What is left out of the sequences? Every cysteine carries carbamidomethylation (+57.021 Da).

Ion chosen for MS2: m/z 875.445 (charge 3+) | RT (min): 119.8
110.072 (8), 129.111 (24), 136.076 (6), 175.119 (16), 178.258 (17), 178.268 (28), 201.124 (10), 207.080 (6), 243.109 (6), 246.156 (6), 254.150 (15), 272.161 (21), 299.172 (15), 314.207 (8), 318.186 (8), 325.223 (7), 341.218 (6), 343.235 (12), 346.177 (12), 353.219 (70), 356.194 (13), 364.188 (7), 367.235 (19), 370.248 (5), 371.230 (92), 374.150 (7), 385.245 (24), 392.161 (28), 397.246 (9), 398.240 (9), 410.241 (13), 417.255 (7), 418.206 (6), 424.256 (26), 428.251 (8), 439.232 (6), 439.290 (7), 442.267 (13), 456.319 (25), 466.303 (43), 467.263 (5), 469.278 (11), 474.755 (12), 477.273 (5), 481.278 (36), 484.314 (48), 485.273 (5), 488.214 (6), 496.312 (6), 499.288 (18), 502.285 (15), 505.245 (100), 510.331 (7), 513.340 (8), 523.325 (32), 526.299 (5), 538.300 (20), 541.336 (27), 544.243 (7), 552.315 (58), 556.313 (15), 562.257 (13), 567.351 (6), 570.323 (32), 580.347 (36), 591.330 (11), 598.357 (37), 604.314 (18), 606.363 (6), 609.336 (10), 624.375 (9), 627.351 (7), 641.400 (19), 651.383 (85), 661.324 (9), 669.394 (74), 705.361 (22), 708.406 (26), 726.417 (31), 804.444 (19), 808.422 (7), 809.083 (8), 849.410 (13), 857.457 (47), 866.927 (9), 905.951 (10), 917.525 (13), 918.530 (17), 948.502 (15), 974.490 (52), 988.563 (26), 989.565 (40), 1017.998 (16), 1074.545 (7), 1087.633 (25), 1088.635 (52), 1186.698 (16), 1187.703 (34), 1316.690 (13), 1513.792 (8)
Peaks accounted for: y1 = 175.119 | y2 = 246.156 | y10 = 974.490 | y17^2+ = 849.410 | y18^2+ = 905.951 | y20^2+ = 1017.998 | y21^2+ = 1074.545 | b2 = 201.124 | b3 = 364.188 | b4 = 477.273 | b14 = 1513.792 | b3-H2O = 346.177 | immonium H = 110.072 | immonium Y = 136.076
Best match: VTYLLSHLGLTGEEHPSTLSGGEAR 0.90
Molecular formula: C114H182N32O39
Explained intensity: 9%
Bond coverage: 10 of 24
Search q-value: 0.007
Protein: ABC transporter, ATP-binding protein (RHE_CH04031, Q2K311)
Position in protein: 102-126
Organism: Rhizobium etli

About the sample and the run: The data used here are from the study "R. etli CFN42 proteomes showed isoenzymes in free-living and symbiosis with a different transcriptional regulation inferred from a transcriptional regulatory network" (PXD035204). The analysed material came from Rhizobium etli CFN 42. Comparative proteomics of Rhizobium etli CFN42 grown free-living for 6 h in ammonium-succinate minimal medium versus bacteroids isolated from Phaseolus vulgaris nodules at 18 days post-inoculation. Protein profiles were used to identify condition-specific isoenzymes and to infer transcriptional regulatory networks for each state. The sample: strain: CFN42; material: free-living cells; setting: free-living culture; time: 6 h growth; medium: minimal medium with ammonium chloride and succinate. The protease here was trypsin. The instrument was LTQ, and the fragmentation method was HCD.